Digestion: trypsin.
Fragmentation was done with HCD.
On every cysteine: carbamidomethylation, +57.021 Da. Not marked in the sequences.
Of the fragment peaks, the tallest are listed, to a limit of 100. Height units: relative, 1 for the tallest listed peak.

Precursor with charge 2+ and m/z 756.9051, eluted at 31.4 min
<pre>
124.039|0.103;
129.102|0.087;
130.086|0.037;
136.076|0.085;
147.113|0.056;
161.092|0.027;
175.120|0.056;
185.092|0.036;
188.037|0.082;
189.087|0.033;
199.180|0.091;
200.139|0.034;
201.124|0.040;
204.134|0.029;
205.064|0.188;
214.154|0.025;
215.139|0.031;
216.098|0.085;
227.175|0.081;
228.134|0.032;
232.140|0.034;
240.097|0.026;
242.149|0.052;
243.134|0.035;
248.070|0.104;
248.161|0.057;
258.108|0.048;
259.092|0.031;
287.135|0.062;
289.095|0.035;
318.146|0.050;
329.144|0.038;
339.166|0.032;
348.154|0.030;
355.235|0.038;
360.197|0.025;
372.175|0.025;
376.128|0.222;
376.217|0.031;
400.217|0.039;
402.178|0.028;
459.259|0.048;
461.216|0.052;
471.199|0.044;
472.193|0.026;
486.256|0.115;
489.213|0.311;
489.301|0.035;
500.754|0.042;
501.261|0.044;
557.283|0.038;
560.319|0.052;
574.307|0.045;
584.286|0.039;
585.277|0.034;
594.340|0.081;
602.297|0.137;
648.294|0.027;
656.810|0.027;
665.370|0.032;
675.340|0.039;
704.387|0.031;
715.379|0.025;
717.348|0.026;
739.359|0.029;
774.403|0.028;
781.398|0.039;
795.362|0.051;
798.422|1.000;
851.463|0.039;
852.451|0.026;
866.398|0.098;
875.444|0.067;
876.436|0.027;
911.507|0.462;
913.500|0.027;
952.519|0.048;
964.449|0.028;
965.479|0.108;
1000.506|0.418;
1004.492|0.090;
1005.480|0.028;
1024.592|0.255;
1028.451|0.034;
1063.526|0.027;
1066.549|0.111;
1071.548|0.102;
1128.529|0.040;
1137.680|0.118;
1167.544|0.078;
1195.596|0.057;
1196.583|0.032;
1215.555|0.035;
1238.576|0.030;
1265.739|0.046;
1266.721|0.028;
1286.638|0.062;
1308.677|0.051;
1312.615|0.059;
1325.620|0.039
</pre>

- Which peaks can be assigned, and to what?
  175.120 is y1, 199.180 is int. LI-CO, 200.139 is int. QV-CO, 214.154 is int. QL-CO, 227.175 is int. LI, 228.134 is int. QV, 232.140 is y2, 242.149 is int. QL, 248.070 is b2, 289.095 is int. CQ, 355.235 is int. QLI, 376.128 is b3, 402.178 is int. CQL, 461.216 is a4, 471.199 is b4-H2O, 489.213 is b4, 584.286 is b5-H2O, 602.297 is b5, 715.379 is b6, 781.398 is y7-NH3, 798.422 is y7, 911.507 is y8, 1024.592 is y9, 1137.680 is y10, 1265.739 is y11

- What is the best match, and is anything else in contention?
  SCQLIIPQNQVGR
Confidence in the match: high, 99%

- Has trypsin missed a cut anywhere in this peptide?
  No site was missed.